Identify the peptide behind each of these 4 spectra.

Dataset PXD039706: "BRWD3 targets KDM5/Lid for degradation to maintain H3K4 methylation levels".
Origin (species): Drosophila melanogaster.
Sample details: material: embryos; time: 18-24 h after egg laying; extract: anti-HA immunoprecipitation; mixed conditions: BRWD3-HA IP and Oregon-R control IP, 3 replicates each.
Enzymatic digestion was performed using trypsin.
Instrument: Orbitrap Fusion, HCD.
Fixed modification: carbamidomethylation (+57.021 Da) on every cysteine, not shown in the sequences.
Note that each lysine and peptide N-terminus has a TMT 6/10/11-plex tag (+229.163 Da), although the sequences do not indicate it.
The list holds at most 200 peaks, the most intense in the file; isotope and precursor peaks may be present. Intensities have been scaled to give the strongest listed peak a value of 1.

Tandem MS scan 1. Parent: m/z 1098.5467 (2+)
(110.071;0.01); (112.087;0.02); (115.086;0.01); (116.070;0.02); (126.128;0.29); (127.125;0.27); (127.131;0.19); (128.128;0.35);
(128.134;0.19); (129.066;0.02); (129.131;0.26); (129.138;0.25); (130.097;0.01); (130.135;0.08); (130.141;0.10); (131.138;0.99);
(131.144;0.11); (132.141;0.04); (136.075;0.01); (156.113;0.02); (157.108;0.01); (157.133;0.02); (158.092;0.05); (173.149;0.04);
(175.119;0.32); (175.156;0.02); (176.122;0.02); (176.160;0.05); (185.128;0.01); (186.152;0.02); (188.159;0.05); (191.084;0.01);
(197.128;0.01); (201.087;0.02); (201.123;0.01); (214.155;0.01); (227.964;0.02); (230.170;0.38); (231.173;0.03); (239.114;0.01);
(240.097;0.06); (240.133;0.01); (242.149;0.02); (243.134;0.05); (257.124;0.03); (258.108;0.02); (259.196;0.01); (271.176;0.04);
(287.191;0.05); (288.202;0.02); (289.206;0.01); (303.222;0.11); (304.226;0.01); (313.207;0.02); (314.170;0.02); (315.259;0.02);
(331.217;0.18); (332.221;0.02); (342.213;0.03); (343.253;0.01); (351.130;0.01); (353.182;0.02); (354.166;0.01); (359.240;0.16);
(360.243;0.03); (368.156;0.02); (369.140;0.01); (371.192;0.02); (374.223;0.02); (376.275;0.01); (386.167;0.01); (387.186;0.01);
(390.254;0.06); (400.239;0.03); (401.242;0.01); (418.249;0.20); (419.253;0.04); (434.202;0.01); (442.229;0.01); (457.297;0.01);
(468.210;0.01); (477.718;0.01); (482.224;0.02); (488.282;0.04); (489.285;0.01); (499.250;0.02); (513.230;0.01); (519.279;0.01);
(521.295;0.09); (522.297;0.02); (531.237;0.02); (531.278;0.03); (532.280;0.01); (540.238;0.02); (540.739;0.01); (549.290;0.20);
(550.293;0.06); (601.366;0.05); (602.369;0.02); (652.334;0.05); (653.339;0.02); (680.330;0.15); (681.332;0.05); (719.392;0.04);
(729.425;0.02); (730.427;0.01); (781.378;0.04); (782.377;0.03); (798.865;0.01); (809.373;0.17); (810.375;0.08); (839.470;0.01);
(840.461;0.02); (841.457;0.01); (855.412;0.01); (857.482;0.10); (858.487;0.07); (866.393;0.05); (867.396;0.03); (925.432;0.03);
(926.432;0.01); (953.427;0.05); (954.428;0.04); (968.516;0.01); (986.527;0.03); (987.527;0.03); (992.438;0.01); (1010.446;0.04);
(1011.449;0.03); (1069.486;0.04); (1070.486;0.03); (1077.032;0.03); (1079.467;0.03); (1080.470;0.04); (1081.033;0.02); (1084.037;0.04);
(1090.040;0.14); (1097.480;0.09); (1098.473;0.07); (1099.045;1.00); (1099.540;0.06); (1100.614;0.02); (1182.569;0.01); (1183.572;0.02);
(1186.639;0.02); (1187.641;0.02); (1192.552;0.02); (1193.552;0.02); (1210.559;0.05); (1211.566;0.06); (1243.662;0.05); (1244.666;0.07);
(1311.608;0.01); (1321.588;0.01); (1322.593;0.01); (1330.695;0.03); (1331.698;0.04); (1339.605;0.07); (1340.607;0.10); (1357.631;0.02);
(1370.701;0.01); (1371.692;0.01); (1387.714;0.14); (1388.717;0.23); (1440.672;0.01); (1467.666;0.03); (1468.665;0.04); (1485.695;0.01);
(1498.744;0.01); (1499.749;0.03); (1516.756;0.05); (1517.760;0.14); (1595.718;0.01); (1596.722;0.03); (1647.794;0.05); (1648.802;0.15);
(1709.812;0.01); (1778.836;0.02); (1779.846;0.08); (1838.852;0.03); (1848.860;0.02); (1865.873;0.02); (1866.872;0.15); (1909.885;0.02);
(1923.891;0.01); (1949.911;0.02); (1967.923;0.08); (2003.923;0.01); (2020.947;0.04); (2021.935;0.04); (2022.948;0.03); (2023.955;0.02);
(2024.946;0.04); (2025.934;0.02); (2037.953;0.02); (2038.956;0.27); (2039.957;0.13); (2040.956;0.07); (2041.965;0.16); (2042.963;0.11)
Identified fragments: 175.119 is y1 +R | 288.202 is y2 +L | 359.240 is y3 +A | 488.282 is y4 +E | 601.366 is y5 +L | 729.425 is y6 +Q | 857.482 is y7 +Q | 986.527 is y8 +E | 1186.639 is y10 +SL | 1243.662 is y11 +G | 1330.695 is y12 +S | 1387.714 is y13 +G | 1516.756 is y14 +E | 1647.794 is y15 +M | 1778.836 is y16 +M | 1865.873 is y17 +S | 331.217 is b1 +T | 418.249 is b2 +S | 549.290 is b3 +M | 680.330 is b4 +M | 809.373 is b5 +E | 866.393 is b6 +G | 953.427 is b7 +S | 1010.446 is b8 +G | 1210.559 is b10 +SL | 1339.605 is b11 +E | 1467.666 is b12 +Q | 1595.718 is b13 +Q | 157.108 is y1-H2O | 158.092 is y1-NH3 | 271.176 is y2-NH3 | 342.213 is y3-NH3 | 839.470 is y7-H2O | 840.461 is y7-NH3 | 968.516 is y8-H2O | 1370.701 is y13-NH3 | 1498.744 is y14-H2O | 400.239 is b2-H2O | 531.278 is b3-H2O | 992.438 is b8-H2O | 1079.467 is b9-H2O | 1192.552 is b10-H2O | 1321.588 is b11-H2O | 303.222 is a1 | 390.254 is a2 | 521.295 is a3 | 652.334 is a4 | 781.378 is a5 | 925.432 is a7 | 1182.569 is a10 | 1311.608 is a11 | 1090.040 is precursor-NH3^2+ | 157.133 is int. AL-CO | 185.128 is int. AL | 201.087 is int. EA | 201.123 is int. SL | 214.155 is int. QL-CO | 240.097 is int. EQ-H2O | 242.149 is int. QL | 243.134 is int. LE | 257.124 is int. QQ | 258.108 is int. EQ | 314.170 is int. LEA | 353.182 is int. LEQ-H2O | 368.156 is int. EQQ-H2O | 371.192 is int. LEQ | 386.167 is int. EQQ | 387.186 is int. GSLE | 442.229 is int. QLEA | 499.250 is int. LEQQ | 112.087 is R-NH3 immonium | 230.170 is intact tag | 126.128 is tag reporter | 127.125 is tag reporter | 127.131 is tag reporter | 128.128 is tag reporter | 128.134 is tag reporter | 129.131 is tag reporter | 129.138 is tag reporter | 130.135 is tag reporter | 130.141 is tag reporter | 131.138 is tag reporter | 131.144 is tag reporter | 132.141 is tag reporter isotope | 176.122 is y1 isotope | 231.173 is intact tag isotope | 304.226 is a1 isotope | 332.221 is b1 isotope | 360.243 is y3 isotope | 401.242 is b2-H2O isotope | 419.253 is b2 isotope | 489.285 is y4 isotope | 522.297 is a3 isotope | 532.280 is b3-H2O isotope | 550.293 is b3 isotope | 602.369 is y5 isotope | 653.339 is a4 isotope | 681.332 is b4 isotope | 730.427 is y6 isotope | 782.377 is a5 isotope | 810.375 is b5 isotope | 858.487 is y7 isotope | 867.396 is b6 isotope | 926.432 is a7 isotope | 954.428 is b7 isotope | 987.527 is y8 isotope | 1011.449 is b8 isotope | 1080.470 is b9-H2O isotope | 1183.572 is a10 isotope | 1187.641 is y10 isotope | 1193.552 is b10-H2O isotope | 1211.566 is b10 isotope | 1244.666 is y11 isotope | 1322.593 is b11-H2O isotope | 1331.698 is y12 isotope | 1340.607 is b11 isotope | 1388.717 is y13 isotope | 1468.665 is b12 isotope
Peptide: TSMMEGSGSLEQQLEALR
Match confidence: 99%
Error: +1.1 ppm
Backbone bonds with an ion: 16 of 17

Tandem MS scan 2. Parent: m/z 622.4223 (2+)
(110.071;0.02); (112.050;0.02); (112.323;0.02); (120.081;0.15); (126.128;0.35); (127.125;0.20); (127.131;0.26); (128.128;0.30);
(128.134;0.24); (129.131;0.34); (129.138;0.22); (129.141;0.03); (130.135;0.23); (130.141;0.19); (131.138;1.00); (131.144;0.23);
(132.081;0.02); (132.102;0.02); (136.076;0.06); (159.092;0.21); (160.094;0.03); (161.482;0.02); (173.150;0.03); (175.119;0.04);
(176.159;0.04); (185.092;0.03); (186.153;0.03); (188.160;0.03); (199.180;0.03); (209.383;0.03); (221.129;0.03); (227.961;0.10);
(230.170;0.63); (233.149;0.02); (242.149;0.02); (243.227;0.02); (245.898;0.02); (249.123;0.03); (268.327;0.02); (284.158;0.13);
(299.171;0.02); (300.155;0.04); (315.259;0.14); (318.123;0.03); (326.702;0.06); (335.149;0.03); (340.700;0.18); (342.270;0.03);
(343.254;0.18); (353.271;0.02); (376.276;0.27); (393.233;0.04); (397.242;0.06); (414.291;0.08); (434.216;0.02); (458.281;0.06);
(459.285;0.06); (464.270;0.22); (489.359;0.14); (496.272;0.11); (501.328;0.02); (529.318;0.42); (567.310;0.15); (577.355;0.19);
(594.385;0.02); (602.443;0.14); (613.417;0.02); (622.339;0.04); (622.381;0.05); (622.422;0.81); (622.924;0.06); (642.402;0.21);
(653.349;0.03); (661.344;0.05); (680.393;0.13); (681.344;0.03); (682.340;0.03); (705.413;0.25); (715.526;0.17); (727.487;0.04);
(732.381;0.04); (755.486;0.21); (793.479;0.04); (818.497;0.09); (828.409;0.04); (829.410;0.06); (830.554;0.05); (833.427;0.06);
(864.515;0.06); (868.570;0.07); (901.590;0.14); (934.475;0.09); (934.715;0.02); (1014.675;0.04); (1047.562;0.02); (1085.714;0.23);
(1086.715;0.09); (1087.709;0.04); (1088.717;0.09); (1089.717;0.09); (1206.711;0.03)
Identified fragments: 376.276 is y1 +K | 489.359 is y2 +L | 602.443 is y3 +L | 715.526 is y4 +I | 830.554 is y5 +D | 901.590 is y6 +A | 343.254 is b1 +I | 414.291 is b2 +A | 529.318 is b3 +D | 642.402 is b4 +I | 755.486 is b5 +L | 868.570 is b6 +L | 315.259 is a1 | 501.328 is a3 | 727.487 is a5 | 613.417 is precursor-H2O^2+ | 622.422 is precursor^2+ | 300.155 is int. ADI | 230.170 is intact tag | 126.128 is tag reporter | 127.125 is tag reporter | 127.131 is tag reporter | 128.128 is tag reporter | 128.134 is tag reporter | 129.131 is tag reporter | 129.138 is tag reporter | 129.141 is tag reporter | 130.135 is tag reporter | 130.141 is tag reporter | 131.138 is tag reporter | 131.144 is tag reporter | 622.924 is precursor^2+ isotope
Peptide: IADILLK
Match confidence: 95%
Error: -1.3 ppm
Backbone bonds with an ion: 6 of 6

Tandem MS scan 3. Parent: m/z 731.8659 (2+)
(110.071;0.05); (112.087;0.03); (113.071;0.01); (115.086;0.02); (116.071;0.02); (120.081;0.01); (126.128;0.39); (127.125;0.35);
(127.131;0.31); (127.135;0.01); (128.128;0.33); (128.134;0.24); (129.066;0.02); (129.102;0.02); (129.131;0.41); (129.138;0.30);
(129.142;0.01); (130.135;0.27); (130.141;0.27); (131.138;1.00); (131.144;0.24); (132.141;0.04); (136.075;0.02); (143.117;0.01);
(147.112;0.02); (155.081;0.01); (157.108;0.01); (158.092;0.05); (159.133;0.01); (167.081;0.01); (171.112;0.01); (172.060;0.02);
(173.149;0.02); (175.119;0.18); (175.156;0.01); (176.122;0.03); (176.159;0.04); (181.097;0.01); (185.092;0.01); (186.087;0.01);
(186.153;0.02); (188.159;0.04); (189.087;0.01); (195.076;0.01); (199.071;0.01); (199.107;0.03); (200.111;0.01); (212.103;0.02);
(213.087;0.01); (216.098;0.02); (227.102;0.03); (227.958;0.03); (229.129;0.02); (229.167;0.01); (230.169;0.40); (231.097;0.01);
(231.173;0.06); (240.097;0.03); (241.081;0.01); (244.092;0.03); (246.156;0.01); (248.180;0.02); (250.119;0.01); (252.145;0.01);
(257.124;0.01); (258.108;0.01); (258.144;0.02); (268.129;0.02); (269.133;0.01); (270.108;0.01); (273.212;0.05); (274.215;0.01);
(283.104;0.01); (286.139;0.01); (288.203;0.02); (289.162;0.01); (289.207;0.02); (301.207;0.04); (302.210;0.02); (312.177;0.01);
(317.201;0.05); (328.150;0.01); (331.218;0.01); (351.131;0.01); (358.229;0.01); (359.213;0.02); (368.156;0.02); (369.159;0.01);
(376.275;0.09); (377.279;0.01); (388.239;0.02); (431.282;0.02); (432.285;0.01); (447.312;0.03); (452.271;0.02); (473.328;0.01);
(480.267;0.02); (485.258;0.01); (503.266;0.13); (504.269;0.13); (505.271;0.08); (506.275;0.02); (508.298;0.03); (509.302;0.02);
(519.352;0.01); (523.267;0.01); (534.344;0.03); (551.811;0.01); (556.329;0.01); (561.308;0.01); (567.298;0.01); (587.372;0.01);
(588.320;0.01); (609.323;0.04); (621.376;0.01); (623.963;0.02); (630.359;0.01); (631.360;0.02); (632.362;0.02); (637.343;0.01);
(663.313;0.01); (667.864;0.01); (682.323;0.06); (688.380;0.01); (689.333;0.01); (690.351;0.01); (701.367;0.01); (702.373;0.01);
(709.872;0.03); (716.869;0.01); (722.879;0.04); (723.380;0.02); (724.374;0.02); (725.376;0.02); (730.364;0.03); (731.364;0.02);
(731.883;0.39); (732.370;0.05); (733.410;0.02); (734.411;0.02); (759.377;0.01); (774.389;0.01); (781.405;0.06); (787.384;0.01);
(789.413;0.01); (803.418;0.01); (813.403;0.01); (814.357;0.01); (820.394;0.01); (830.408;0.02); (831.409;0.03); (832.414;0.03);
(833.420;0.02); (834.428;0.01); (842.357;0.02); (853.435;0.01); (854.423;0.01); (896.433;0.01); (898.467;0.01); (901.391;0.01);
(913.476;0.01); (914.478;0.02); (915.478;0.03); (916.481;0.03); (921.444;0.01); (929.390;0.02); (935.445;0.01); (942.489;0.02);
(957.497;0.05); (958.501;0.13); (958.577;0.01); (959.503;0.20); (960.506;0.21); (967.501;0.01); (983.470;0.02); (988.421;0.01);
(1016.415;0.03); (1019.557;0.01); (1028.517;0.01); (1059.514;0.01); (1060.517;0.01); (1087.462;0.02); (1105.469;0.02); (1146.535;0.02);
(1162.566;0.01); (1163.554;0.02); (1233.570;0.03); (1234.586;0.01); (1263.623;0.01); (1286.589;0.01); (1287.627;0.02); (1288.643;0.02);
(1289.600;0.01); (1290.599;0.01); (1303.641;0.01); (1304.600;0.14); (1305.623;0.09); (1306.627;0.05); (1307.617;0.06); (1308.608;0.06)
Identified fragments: 376.275 is y1 +K | 447.312 is y2 +A | 534.344 is y3 +S | 621.376 is y4 +S | 781.405 is y5 +C | 896.433 is y6 +D | 983.470 is y7 +S | 1146.535 is y8 +Y | 317.201 is b1 +S | 480.267 is b2 +Y | 567.298 is b3 +S | 682.323 is b4 +D | 842.357 is b5 +C | 929.390 is b6 +S | 1016.415 is b7 +S | 1087.462 is b8 +A | 452.271 is a2 | 814.357 is a5 | 901.391 is a6 | 988.421 is a7 | 136.075 is Y immonium | 230.169 is intact tag | 126.128 is tag reporter | 127.125 is tag reporter | 127.131 is tag reporter | 127.135 is tag reporter | 128.128 is tag reporter | 128.134 is tag reporter | 129.131 is tag reporter | 129.138 is tag reporter | 129.142 is tag reporter | 130.135 is tag reporter | 130.141 is tag reporter | 131.138 is tag reporter | 131.144 is tag reporter | 132.141 is tag reporter isotope | 231.173 is intact tag isotope | 377.279 is y1 isotope
Peptide: SYSDCSSAK
Match confidence: 90%
Error: -0.2 ppm
Backbone bonds with an ion: 8 of 8

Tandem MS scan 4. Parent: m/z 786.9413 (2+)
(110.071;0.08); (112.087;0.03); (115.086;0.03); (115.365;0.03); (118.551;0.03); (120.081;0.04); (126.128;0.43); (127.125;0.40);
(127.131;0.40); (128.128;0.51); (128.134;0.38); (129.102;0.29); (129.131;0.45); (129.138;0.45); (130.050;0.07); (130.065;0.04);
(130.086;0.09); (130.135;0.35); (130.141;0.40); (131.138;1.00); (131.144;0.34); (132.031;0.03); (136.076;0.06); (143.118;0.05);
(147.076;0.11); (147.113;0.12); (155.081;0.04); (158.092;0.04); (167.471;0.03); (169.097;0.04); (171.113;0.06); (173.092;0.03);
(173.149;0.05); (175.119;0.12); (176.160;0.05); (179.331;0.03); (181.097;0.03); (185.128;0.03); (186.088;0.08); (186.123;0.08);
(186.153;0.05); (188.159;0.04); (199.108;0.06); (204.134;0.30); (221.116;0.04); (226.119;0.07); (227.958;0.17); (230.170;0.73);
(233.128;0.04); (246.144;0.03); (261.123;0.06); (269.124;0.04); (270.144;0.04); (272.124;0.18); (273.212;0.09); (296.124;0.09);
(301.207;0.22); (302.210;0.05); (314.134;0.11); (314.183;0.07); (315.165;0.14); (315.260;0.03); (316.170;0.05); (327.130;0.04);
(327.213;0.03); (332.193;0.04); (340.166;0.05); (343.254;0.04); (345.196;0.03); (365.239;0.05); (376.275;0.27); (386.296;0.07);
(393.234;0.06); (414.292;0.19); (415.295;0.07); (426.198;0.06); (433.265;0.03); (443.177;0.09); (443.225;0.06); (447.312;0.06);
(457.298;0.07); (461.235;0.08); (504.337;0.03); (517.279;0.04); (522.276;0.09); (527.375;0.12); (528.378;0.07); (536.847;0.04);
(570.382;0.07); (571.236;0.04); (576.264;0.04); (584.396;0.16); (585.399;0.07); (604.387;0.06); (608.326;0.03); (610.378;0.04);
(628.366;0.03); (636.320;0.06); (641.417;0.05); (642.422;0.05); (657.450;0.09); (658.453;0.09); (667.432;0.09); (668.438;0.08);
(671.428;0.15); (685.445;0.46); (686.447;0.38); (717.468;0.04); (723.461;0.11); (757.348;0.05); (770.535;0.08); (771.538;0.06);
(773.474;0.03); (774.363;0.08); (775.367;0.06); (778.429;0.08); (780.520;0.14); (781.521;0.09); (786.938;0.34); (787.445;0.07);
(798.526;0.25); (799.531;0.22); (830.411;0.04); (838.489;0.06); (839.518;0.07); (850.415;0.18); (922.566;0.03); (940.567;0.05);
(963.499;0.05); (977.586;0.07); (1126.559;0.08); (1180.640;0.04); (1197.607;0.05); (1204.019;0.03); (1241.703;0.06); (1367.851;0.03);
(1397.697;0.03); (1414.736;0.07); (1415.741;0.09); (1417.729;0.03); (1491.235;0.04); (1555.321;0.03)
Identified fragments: 376.275 is y1 +K | 447.312 is y2 +A | 610.378 is y3 +Y | 723.461 is y4 +L | 838.489 is y5 +D | 1180.640 is y8 +ENV | 393.234 is b1 +Y | 522.276 is b2 +E | 636.320 is b3 +N | 850.415 is b5 +VD | 963.499 is b6 +L | 1126.559 is b7 +Y | 1197.607 is b8 +A | 365.239 is a1 | 608.326 is a3 | 778.429 is precursor-NH3^2+ | 786.938 is precursor^2+ | 136.076 is Y immonium | 230.170 is intact tag | 126.128 is tag reporter | 127.125 is tag reporter | 127.131 is tag reporter | 128.128 is tag reporter | 128.134 is tag reporter | 129.131 is tag reporter | 129.138 is tag reporter | 130.135 is tag reporter | 130.141 is tag reporter | 131.138 is tag reporter | 131.144 is tag reporter | 787.445 is precursor^2+ isotope
Peptide: YENVDLYAK
Match confidence: 90%
Error: +5.0 ppm
Backbone bonds with an ion: 8 of 8